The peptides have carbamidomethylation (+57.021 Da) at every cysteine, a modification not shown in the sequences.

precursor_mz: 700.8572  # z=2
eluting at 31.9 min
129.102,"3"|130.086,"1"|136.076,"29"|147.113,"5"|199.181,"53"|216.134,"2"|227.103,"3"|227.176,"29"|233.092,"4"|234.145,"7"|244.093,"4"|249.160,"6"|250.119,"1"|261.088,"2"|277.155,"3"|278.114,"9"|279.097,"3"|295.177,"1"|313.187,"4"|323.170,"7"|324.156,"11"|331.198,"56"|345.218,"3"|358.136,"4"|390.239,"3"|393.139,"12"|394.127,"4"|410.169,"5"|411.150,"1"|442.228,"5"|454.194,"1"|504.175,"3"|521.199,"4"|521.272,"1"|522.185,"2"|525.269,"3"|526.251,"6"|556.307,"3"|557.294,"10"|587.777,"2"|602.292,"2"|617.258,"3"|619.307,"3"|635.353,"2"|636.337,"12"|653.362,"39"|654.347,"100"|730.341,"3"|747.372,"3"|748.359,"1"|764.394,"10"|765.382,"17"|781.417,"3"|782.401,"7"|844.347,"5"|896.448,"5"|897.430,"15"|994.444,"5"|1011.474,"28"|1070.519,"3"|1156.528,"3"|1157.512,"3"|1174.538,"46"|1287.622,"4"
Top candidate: LLYNDQPPQ[+0.9840]PSK [75%] or LLYNDQ[+0.9840]PPQPSK [20%]
Positional isomers that this scan does not fully resolve.
Protein's organism: Homo sapiens
Fragment ions, taking the likeliest candidate:
- y1, 147.11
- y2, 234.15
- y3, 331.20
- y5, 557.29
- y6, 654.35
- y7, 782.40
- y8, 897.43
- y9, 1011.47
- y10, 1174.54
- y10++, 587.78
- y11, 1287.62
- b2, 227.18
- b3, 390.24
- b5, 619.31
- b6, 747.37
- b9, 1070.52
- y1-H2O, 129.10
- y1-NH3, 130.09
- y2-H2O, 216.13
- y3-H2O, 313.19
- y4-H2O, 442.23
- y6-H2O, 636.34
- y7-H2O, 764.39
- y7-NH3, 765.38
- y9-NH3, 994.44
- y10-H2O, 1156.53
- y10-NH3, 1157.51
- b6-NH3, 730.34
- a2, 199.18
- PQ[+0.9840] internal, 227.10
- DQ internal, 244.09
- LY-CO internal, 249.16
- YN-CO internal, 250.12
- LY internal, 277.16
- YN internal, 278.11
- QPP internal, 323.17
- PPQ[+0.9840] internal, 324.16
- NDQ internal, 358.14
- YND internal, 393.14
- YNDQ internal, 521.20
- Y immonium, 136.08

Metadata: Species: Homo sapiens. Precursors were fragmented using HCD.